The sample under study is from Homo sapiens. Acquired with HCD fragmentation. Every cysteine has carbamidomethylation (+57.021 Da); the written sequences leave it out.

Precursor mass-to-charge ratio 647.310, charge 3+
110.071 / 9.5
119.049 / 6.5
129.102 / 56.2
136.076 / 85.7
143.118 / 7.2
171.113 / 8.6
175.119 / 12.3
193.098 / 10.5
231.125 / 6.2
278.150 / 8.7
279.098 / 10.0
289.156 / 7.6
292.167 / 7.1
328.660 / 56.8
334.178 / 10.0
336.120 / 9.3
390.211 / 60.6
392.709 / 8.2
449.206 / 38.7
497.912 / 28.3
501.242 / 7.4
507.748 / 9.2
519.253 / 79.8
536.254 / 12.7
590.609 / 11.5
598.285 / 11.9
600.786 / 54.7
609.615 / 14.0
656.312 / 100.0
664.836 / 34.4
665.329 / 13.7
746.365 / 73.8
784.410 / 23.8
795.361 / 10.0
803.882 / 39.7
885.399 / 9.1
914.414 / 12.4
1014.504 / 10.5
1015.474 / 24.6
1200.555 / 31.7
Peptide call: LGYDYKGETEKHESQR
Confidence: 0.99
Other candidates: nothing close
Mods: none; Explained intensity: 82%; Protein match: Hematopoietic lineage cell-specific protein (HCLS1, P14317); Stretches of unproven order: G7-E8, T9-E10, S14-Q15
Fragment matches:
mz,ion
175.119,y1
390.211,y3
519.253,y4
656.312,y5
328.660,y5++
784.410,y6
392.709,y6++
1014.504,y8
507.748,y8++
1200.555,y10
600.786,y10++
664.836,y11++
746.365,y12++
803.882,y13++
536.254,y13+++
885.399,y14++
590.609,y14+++
609.615,y15+++
171.113,b2
334.178,b3
449.206,b4
501.242,y4-H2O
795.361,y13-NH3++
143.118,a2
279.098,internal YD
292.167,internal YK
336.120,internal GYD
110.071,immonium H
136.076,immonium Y